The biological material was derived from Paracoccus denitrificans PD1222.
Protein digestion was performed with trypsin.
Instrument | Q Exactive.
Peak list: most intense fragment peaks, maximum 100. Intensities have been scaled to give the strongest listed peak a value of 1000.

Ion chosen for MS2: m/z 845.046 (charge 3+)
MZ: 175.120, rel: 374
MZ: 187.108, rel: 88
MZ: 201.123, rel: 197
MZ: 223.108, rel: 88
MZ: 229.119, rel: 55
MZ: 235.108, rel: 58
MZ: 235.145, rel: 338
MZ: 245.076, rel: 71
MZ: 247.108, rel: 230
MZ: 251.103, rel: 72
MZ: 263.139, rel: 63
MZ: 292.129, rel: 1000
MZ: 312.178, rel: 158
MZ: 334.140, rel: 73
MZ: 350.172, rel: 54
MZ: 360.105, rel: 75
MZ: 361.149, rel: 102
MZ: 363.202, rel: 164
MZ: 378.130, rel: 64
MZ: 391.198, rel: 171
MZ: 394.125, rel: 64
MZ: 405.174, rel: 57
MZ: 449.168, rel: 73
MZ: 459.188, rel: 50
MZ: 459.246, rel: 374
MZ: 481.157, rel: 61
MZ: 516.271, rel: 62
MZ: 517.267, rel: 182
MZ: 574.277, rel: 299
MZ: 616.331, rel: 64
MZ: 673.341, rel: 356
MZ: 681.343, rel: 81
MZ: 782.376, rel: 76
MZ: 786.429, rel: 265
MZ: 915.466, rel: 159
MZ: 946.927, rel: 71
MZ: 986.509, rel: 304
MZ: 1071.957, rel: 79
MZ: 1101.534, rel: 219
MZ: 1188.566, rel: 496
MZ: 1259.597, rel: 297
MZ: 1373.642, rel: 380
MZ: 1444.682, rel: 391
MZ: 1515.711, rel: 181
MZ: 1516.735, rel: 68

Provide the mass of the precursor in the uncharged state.
That works out to 2532.116 Da: (m/z − 1.00728) × 3.

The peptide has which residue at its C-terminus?
R (arginine).

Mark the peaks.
[(175.120, "y1"), (187.108, "internal VS"), (223.108, "internal SY-CO"), (235.108, "internal AY"), (235.145, "internal YV-CO"), (251.103, "internal SY"), (263.139, "internal YV"), (292.129, "b3"), (312.178, "y2"), (334.140, "internal DFA"), (350.172, "internal YVS"), (363.202, "a4"), (378.130, "internal DDF"), (391.198, "b4"), (394.125, "internal YDD"), (449.168, "internal DDFA"), (459.246, "y3"), (481.157, "internal SYDD"), (574.277, "y4"), (673.341, "y5"), (786.429, "y6"), (915.466, "y7"), (946.927, "y17++"), (986.509, "y8"), (1071.957, "y19++"), (1101.534, "y9"), (1188.566, "y10"), (1259.597, "y11"), (1373.642, "y12"), (1444.682, "y13"), (1515.711, "y14")]

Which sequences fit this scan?
GAYVSYDDFAANASDAEIVDFHR
Match confidence: 99%

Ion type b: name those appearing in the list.
b3 and b4.